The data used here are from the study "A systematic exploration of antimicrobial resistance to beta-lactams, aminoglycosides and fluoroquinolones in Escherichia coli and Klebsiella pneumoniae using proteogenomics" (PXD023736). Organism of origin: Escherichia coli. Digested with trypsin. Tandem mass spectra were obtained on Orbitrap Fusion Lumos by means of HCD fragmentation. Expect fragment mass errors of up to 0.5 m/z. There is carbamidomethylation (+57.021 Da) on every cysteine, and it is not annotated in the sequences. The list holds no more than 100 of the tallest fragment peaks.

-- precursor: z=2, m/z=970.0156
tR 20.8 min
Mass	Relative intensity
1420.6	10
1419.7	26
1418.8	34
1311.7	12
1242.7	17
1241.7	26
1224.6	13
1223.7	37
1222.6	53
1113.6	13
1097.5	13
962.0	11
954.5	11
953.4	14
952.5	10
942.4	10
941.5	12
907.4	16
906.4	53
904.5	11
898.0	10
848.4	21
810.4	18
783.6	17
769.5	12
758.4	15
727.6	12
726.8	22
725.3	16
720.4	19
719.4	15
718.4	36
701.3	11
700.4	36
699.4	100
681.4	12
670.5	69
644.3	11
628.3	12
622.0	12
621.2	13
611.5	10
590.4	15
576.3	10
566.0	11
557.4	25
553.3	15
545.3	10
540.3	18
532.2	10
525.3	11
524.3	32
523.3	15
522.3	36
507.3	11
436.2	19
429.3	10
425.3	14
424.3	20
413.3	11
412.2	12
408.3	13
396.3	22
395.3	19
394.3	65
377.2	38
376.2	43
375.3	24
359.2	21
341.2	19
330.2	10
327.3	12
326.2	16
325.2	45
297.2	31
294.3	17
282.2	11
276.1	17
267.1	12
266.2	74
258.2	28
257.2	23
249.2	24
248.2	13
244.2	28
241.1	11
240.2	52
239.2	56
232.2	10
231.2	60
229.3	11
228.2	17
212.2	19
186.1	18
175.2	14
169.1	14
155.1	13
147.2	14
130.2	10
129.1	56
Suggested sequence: GKANTGVTLEPINSQNAPK
Match probability: 99%
Elemental formula: C82H139N25O29
Calculated mass: 1938.0171 Da
Share of listed intensity explained: 17%
Cleavages seen: 10 of 18
Protein: Glutamate/gamma-aminobutyrate antiporter (gadC, P58229)
Protein positions: 471-489
Taxon: Escherichia coli
Neutral mass: 1938.017 Da
Order taken from the database: G1-K2, N4-V7, T8-L9, E10-I12, N16-A17
Annotated peaks:
m/z 129.1: y1-H2O
m/z 147.2: y1
m/z 169.1: b2-NH3
m/z 186.1: b2
m/z 239.2: b3-H2O
m/z 244.2: y2
m/z 257.2: b3
m/z 297.2: y3-H2O
m/z 412.2: y4-NH3
m/z 429.3: y4
m/z 540.3: y5-NH3 or y10-H2O++
m/z 557.4: y5
m/z 628.3: b7
m/z 644.3: y6
m/z 758.4: y7
m/z 953.4: b10-H2O
m/z 1097.5: y10
m/z 1311.7: y12